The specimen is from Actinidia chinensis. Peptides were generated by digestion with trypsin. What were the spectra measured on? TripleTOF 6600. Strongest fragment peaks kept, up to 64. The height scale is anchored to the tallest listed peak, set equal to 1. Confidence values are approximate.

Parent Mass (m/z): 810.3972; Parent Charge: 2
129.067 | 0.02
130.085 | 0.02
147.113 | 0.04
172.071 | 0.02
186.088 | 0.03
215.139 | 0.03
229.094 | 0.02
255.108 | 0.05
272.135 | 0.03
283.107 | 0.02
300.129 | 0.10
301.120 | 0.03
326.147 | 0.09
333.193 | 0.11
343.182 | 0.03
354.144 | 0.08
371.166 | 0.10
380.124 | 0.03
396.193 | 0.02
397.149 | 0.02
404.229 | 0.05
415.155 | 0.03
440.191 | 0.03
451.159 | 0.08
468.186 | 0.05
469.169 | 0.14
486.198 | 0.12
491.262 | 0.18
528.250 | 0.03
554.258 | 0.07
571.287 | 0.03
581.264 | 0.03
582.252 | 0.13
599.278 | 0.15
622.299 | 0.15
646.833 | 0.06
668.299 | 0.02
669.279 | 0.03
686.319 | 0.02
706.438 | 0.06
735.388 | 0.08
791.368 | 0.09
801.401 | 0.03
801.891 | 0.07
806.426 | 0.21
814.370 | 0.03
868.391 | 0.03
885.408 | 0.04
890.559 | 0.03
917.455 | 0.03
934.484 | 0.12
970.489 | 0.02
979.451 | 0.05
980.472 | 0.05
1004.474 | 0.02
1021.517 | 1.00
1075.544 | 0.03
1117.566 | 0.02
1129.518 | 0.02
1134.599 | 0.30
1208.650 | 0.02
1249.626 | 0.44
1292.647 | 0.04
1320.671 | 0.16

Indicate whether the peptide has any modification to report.
None to report.

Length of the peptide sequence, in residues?
It contains 16 residues.

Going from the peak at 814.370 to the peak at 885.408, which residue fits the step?
Subtraction gives 71.038, which matches the residue mass of alanine (A) (71.037).

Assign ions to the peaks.
129.067: b2
130.085: y1-NH3
147.113: y1
172.071: internal GN
186.088: b3
229.094: internal GGN
272.135: a4
283.107: b4-NH3
300.129: b4
333.193: y2
354.144: b5-NH3
371.166: b5
404.229: y3
468.186: b6-H2O
469.169: b6-NH3
486.198: b6
491.262: y4
571.287: a7
581.264: b7-H2O
582.252: b7-NH3
599.278: b7
622.299: y5
668.299: b8-H2O
669.279: b8-NH3
686.319: b8
735.388: y6
801.891: precursor-NH3 2+
806.426: y7
814.370: b9
885.408: b10
917.455: y8-NH3
934.484: y8
980.472: b11-H2O
1021.517: y9
1117.566: y10-NH3
1134.599: y10
1249.626: y11
1320.671: y12

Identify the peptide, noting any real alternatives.
AGGNADISQALMSAWK
P(correct): 0.99
Could also be: none

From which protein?
Exopolygalacturonase (CEY00_Acc13599, A0A2R6QWH7), residues 34 to 49.

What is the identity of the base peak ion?
m/z 1021.517 = y9; the last 9 residues (SQALMSAWK), charge 1+.

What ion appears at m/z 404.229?
It is y3 at m/z 404.229: the last 3 residues (AWK), charge 1+.